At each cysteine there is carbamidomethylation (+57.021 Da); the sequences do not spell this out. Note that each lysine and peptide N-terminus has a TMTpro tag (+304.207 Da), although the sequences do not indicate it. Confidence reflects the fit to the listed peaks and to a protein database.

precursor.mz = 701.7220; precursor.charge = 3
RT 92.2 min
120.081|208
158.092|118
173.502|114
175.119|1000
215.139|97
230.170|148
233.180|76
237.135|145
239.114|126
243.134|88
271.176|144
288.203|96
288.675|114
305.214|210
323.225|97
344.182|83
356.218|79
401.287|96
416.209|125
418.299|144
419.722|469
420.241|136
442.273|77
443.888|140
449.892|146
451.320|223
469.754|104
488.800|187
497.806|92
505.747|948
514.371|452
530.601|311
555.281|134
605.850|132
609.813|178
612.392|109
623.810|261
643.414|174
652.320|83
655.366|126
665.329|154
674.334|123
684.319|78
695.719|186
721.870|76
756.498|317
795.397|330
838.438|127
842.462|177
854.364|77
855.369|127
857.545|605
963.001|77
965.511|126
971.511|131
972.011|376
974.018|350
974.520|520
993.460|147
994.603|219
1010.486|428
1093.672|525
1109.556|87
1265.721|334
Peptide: DRFDGDVHTLELLLR
Posterior probability: 99%
Modifications: only the fixed ones; Calculated monoisotopic mass: 2102.1445 Da; Error: -0.2 ppm; Explained intensity: 69%; Backbone bonds with an ion: 12 of 14; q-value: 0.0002; Protein match: AarF domain containing kinase 5 (Adck5, G3V9I7); Residues: 303-317
Marked peaks: {"175.119": "y(1)", "288.203": "y(2)", "401.287": "y(3)", "514.371": "y(4)", "643.414": "y(5)", "756.498": "y(6)", "857.545": "y(7)", "994.603": "y(8)", "497.806": "y(8)^2", "1093.672": "y(9)", "1265.721": "y(11)", "842.462": "y(14)^2", "420.241": "b(1)", "288.675": "b(2)^2", "838.438": "b(4)", "419.722": "b(4)^2", "1010.486": "b(6)", "505.747": "b(6)^2", "1109.556": "b(7)", "555.281": "b(7)^2", "623.810": "b(8)^2", "674.334": "b(9)^2", "795.397": "b(11)^2", "158.092": "y(1)-NH3", "271.176": "y(2)-NH3", "488.800": "y(8)-H2O^2", "993.460": "b(6)-NH3", "665.329": "b(9)-H2O^2", "721.870": "b(10)-H2O^2", "695.719": "prec-H2O^3", "215.139": "int TL", "237.135": "int VH", "239.114": "int HT", "243.134": "int LE", "344.182": "int TLE", "356.218": "int LEL", "120.081": "imm(F)", "305.214": "cleaved tag"}

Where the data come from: Species of origin: Rattus norvegicus. Experimental condition: material: whole brain. The proteins underwent trypsin digestion. Recorded with HCD fragmentation (instrument: Orbitrap Fusion).